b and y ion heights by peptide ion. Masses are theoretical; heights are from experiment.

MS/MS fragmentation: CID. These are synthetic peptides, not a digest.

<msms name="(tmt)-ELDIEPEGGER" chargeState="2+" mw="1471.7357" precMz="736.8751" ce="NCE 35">
<msms>
  <pt x="304.162" I="20" ion="y2"/>
  <pt x="359.213" I="160" ion="b1"/>
  <pt x="361.183" I="30" ion="y3"/>
  <pt x="418.204" I="330" ion="y4"/>
  <pt x="472.297" I="110" ion="b2"/>
  <pt x="501.230" I="20" ion="y9++"/>
  <pt x="547.247" I="10" ion="y5"/>
  <pt x="557.772" I="10" ion="y10++"/>
  <pt x="587.324" I="1000" ion="b3"/>
  <pt x="644.300" I="850" ion="y6"/>
  <pt x="700.408" I="220" ion="b4"/>
  <pt x="773.342" I="110" ion="y7"/>
  <pt x="829.450" I="840" ion="b5"/>
  <pt x="886.427" I="850" ion="y8"/>
  <pt x="926.503" I="20" ion="b6"/>
  <pt x="1001.453" I="110" ion="y9"/>
  <pt x="1055.546" I="250" ion="b7"/>
  <pt x="1112.567" I="50" ion="b8"/>
  <pt x="1114.537" I="170" ion="y10"/>
  <pt x="1169.589" I="30" ion="b9"/>
  <pt x="1298.631" I="120" ion="b10"/>
</msms>
</msms>

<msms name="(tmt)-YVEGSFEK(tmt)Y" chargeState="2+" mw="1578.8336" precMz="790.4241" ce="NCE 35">
<msms>
  <pt x="393.234" I="590" ion="b1"/>
  <pt x="492.302" I="430" ion="b2"/>
  <pt x="539.339" I="600" ion="y2"/>
  <pt x="594.311" I="20" ion="y8++"/>
  <pt x="621.345" I="800" ion="b3"/>
  <pt x="668.382" I="170" ion="y3"/>
  <pt x="678.366" I="160" ion="b4"/>
  <pt x="699.887" I="750" ion="b8++"/>
  <pt x="765.398" I="170" ion="b5"/>
  <pt x="815.450" I="200" ion="y4"/>
  <pt x="902.482" I="180" ion="y5"/>
  <pt x="912.466" I="150" ion="b6"/>
  <pt x="959.504" I="1000" ion="y6"/>
  <pt x="1041.509" I="520" ion="b7"/>
  <pt x="1088.546" I="680" ion="y7"/>
  <pt x="1187.615" I="680" ion="y8"/>
</msms>
</msms>

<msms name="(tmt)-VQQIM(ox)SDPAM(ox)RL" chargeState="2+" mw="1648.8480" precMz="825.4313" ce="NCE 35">
<msms>
  <pt x="329.239" I="30" ion="b1"/>
  <pt x="457.297" I="20" ion="b2"/>
  <pt x="585.356" I="60" ion="b3"/>
  <pt x="603.328" I="920" ion="y5"/>
  <pt x="698.440" I="50" ion="b4"/>
  <pt x="759.884" I="10" ion="b11++"/>
  <pt x="845.475" I="20" ion="b5"/>
  <pt x="952.423" I="10" ion="y8"/>
  <pt x="1047.534" I="1000" ion="b7"/>
  <pt x="1065.507" I="10" ion="y9"/>
  <pt x="1193.565" I="10" ion="y10"/>
  <pt x="1321.624" I="20" ion="y11"/>
</msms>
</msms>

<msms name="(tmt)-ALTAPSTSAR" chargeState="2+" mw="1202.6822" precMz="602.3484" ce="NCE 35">
<msms>
  <pt x="175.119" I="70" ion="y1"/>
  <pt x="246.156" I="40" ion="y2"/>
  <pt x="301.207" I="630" ion="b1"/>
  <pt x="333.188" I="30" ion="y3"/>
  <pt x="414.291" I="530" ion="b2"/>
  <pt x="434.236" I="50" ion="y4"/>
  <pt x="515.339" I="540" ion="b3"/>
  <pt x="521.268" I="40" ion="y5"/>
  <pt x="586.376" I="1000" ion="b4"/>
  <pt x="618.321" I="620" ion="y6"/>
  <pt x="683.429" I="20" ion="b5"/>
  <pt x="689.358" I="440" ion="y7"/>
  <pt x="770.461" I="180" ion="b6"/>
  <pt x="790.405" I="930" ion="y8"/>
  <pt x="871.509" I="170" ion="b7"/>
  <pt x="903.489" I="710" ion="y9"/>
  <pt x="958.541" I="180" ion="b8"/>
  <pt x="1029.578" I="240" ion="b9"/>
</msms>
</msms>

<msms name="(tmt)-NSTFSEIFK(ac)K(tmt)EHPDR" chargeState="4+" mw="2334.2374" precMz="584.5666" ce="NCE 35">
<msms>
  <pt x="175.119" I="70" ion="y1"/>
  <pt x="262.632" I="20" ion="y4++"/>
  <pt x="327.154" I="10" ion="y5++"/>
  <pt x="337.524" I="10" ion="y6+++"/>
  <pt x="344.213" I="10" ion="b1"/>
  <pt x="387.199" I="200" ion="y3"/>
  <pt x="394.226" I="50" ion="y7+++"/>
  <pt x="431.245" I="90" ion="b2"/>
  <pt x="443.249" I="160" ion="y8+++"/>
  <pt x="480.944" I="220" ion="y9+++"/>
  <pt x="505.783" I="230" ion="y6++"/>
  <pt x="524.258" I="200" ion="y4"/>
  <pt x="532.293" I="230" ion="b3"/>
  <pt x="552.968" I="220" ion="y11+++"/>
  <pt x="561.655" I="40" ion="b10+++"/>
  <pt x="590.835" I="80" ion="y7++"/>
  <pt x="601.991" I="40" ion="y12+++"/>
  <pt x="604.670" I="20" ion="b11+++"/>
  <pt x="635.674" I="60" ion="y13+++"/>
  <pt x="650.356" I="230" ion="b12+++"/>
  <pt x="653.300" I="90" ion="y5"/>
  <pt x="663.351" I="60" ion="b9++"/>
  <pt x="664.370" I="780" ion="y8++"/>
  <pt x="679.361" I="180" ion="b4"/>
  <pt x="720.912" I="1000" ion="y9++"/>
  <pt x="766.393" I="90" ion="b5"/>
  <pt x="785.433" I="170" ion="y10++"/>
  <pt x="828.949" I="330" ion="y11++"/>
  <pt x="841.980" I="50" ion="b10++"/>
  <pt x="895.436" I="260" ion="b6"/>
  <pt x="902.483" I="60" ion="y12++"/>
  <pt x="906.501" I="110" ion="b11++"/>
  <pt x="1008.520" I="60" ion="b7"/>
  <pt x="1010.558" I="30" ion="y6"/>
  <pt x="1155.588" I="20" ion="b8"/>
</msms>
</msms>

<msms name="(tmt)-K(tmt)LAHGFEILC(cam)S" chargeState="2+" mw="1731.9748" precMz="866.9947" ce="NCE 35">
<msms>
  <pt x="483.318" I="70" ion="b5++"/>
  <pt x="556.853" I="120" ion="b6++"/>
  <pt x="587.428" I="60" ion="b1"/>
  <pt x="621.291" I="1000" ion="y5"/>
  <pt x="677.916" I="650" ion="b8++"/>
  <pt x="700.512" I="50" ion="b2"/>
  <pt x="734.458" I="790" ion="b9++"/>
  <pt x="771.549" I="110" ion="b3"/>
  <pt x="814.473" I="230" ion="b10++"/>
  <pt x="825.381" I="10" ion="y7"/>
  <pt x="908.608" I="110" ion="b4"/>
  <pt x="962.440" I="60" ion="y8"/>
  <pt x="965.630" I="20" ion="b5"/>
  <pt x="1033.477" I="20" ion="y9"/>
  <pt x="1112.698" I="30" ion="b6"/>
  <pt x="1146.561" I="20" ion="y10"/>
  <pt x="1241.741" I="40" ion="b7"/>
  <pt x="1354.825" I="30" ion="b8"/>
  <pt x="1467.909" I="20" ion="b9"/>
</msms>
</msms>

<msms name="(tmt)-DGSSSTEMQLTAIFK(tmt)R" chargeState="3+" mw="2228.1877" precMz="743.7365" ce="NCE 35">
<msms>
  <pt x="340.226" I="38" ion="y3++"/>
  <pt x="345.197" I="208" ion="b1"/>
  <pt x="396.768" I="57" ion="y4++"/>
  <pt x="402.219" I="57" ion="b2"/>
  <pt x="432.287" I="76" ion="y5++"/>
  <pt x="482.811" I="113" ion="y6++"/>
  <pt x="489.251" I="189" ion="b3"/>
  <pt x="532.377" I="76" ion="y2"/>
  <pt x="539.353" I="113" ion="y7++"/>
  <pt x="576.283" I="151" ion="b4"/>
  <pt x="603.382" I="189" ion="y8++"/>
  <pt x="663.315" I="226" ion="b5"/>
  <pt x="668.902" I="660" ion="y9++"/>
  <pt x="679.445" I="264" ion="y3"/>
  <pt x="733.424" I="151" ion="y10++"/>
  <pt x="764.362" I="170" ion="b6"/>
  <pt x="783.947" I="76" ion="y11++"/>
  <pt x="792.529" I="245" ion="y4"/>
  <pt x="827.463" I="170" ion="y12++"/>
  <pt x="863.566" I="302" ion="y5"/>
  <pt x="870.979" I="170" ion="y13++"/>
  <pt x="893.405" I="1000" ion="b7"/>
  <pt x="914.495" I="94" ion="y14++"/>
  <pt x="943.006" I="981" ion="y15++"/>
  <pt x="964.614" I="509" ion="y6"/>
  <pt x="1024.445" I="283" ion="b8"/>
  <pt x="1028.045" I="585" ion="b15++"/>
  <pt x="1077.698" I="264" ion="y7"/>
  <pt x="1152.504" I="245" ion="b9"/>
  <pt x="1205.757" I="76" ion="y8"/>
  <pt x="1265.588" I="76" ion="b10"/>
  <pt x="1336.797" I="38" ion="y9"/>
  <pt x="1366.636" I="19" ion="b11"/>
  <pt x="1437.673" I="19" ion="b12"/>
  <pt x="1550.757" I="38" ion="b13"/>
</msms>
</msms>

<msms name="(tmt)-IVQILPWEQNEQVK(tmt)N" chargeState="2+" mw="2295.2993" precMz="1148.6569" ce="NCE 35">
<msms>
  <pt x="343.254" I="53" ion="b1"/>
  <pt x="442.323" I="158" ion="b2"/>
  <pt x="490.319" I="53" ion="y2"/>
  <pt x="570.381" I="491" ion="b3"/>
  <pt x="589.387" I="228" ion="y3"/>
  <pt x="683.465" I="579" ion="b4"/>
  <pt x="702.359" I="18" ion="y9++"/>
  <pt x="717.446" I="53" ion="y4"/>
  <pt x="750.886" I="53" ion="y10++"/>
  <pt x="796.549" I="1000" ion="b5"/>
  <pt x="807.428" I="35" ion="y11++"/>
  <pt x="846.488" I="70" ion="y5"/>
  <pt x="863.970" I="35" ion="y12++"/>
  <pt x="893.602" I="35" ion="b6"/>
  <pt x="927.999" I="35" ion="y13++"/>
  <pt x="960.531" I="193" ion="y6"/>
  <pt x="977.533" I="53" ion="y14++"/>
  <pt x="1079.682" I="53" ion="b7"/>
  <pt x="1082.630" I="702" ion="b14++"/>
  <pt x="1088.590" I="175" ion="y7"/>
  <pt x="1208.724" I="70" ion="b8"/>
  <pt x="1217.632" I="88" ion="y8"/>
  <pt x="1336.783" I="35" ion="b9"/>
  <pt x="1403.712" I="53" ion="y9"/>
  <pt x="1450.826" I="35" ion="b10"/>
  <pt x="1500.764" I="825" ion="y10"/>
  <pt x="1579.868" I="35" ion="b11"/>
  <pt x="1613.849" I="211" ion="y11"/>
  <pt x="1707.927" I="158" ion="b12"/>
  <pt x="1726.932" I="53" ion="y12"/>
  <pt x="1806.995" I="18" ion="b13"/>
  <pt x="1854.991" I="53" ion="y13"/>
  <pt x="1954.060" I="70" ion="y14"/>
</msms>
</msms>